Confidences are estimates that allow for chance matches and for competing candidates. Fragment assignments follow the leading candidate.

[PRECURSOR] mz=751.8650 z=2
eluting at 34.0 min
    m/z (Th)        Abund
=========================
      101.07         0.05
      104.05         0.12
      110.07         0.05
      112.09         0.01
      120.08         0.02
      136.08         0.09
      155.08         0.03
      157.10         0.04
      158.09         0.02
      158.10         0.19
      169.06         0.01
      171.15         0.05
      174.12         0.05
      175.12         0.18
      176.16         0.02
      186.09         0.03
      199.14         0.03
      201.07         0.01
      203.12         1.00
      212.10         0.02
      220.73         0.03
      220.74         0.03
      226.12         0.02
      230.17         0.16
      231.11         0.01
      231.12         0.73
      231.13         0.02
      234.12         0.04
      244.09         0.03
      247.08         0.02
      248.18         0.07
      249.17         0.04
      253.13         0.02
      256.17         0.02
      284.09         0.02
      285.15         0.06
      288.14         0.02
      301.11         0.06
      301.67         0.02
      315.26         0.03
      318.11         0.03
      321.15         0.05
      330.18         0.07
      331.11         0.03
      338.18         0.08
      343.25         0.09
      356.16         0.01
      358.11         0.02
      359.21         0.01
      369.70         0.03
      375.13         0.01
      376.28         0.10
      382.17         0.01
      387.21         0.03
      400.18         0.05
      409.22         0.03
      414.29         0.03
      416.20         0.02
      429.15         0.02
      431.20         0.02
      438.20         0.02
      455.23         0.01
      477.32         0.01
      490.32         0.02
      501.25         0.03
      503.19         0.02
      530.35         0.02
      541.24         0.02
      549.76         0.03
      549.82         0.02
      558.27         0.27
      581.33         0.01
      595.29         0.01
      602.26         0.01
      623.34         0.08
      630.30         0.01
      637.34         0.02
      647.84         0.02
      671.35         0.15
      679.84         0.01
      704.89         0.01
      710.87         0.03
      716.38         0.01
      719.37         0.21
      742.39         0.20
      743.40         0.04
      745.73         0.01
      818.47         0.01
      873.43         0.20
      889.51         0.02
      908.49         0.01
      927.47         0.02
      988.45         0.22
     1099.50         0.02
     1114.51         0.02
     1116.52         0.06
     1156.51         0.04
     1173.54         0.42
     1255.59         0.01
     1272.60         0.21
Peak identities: 175.12 y1+; 338.18 y2+; 501.25 y3+; 558.27 y4+; 671.35 y5+; 742.39 y6+; 873.43 y7+; 988.45 y8+; 1116.52 y9+; 1173.54 y10+; 1272.60 y11+; 231.12 b2+; 330.18 b3+; 387.21 b4+; 630.30 b6+; 158.09 y1-NH3+; 321.15 y2-NH3+; 541.24 y4-NH3+; 549.76 y9-H2O++; 1156.51 y10-NH3+; 203.12 a2+; 359.21 a4+; 157.10 int(VG); 171.15 int(VV-CO); 186.09 int(GQ); 199.14 int(VV); 244.09 int(QD); 247.08 int(DM); 256.17 int(VVG); 285.15 int(VGQ); 301.11 int(GQD); 318.11 int(DMA); 375.13 int(QDM); 400.18 int(VGQD); 431.20 int(DMAI); 101.07 immonium Q; 104.05 immonium M; 112.09 immonium R-NH3; 136.08 immonium Y
Proposed peptide: MVVGQDMAIGYYR
Confidence: almost certain
Molecular formula: C66H103N17O19S2
Error: +6.4 ppm
Intensity explained: 70%
Protein: Bacteriocin (DQK91_03030, A0A6P1ZMJ8)
Position in protein: 224-236
Protein's organism: Oceanidesulfovibrio marinus
Measured neutral mass: 1501.715 Da

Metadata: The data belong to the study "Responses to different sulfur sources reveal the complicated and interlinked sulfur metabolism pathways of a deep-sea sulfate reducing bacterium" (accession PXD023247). The sample was prepared from Oceanidesulfovibrio marinus. The sample: run type: fraction series; strain: CS1; material: cells. enzyme=trypsin. Note that the data were acquired on Q Exactive Plus with HCD fragmentation.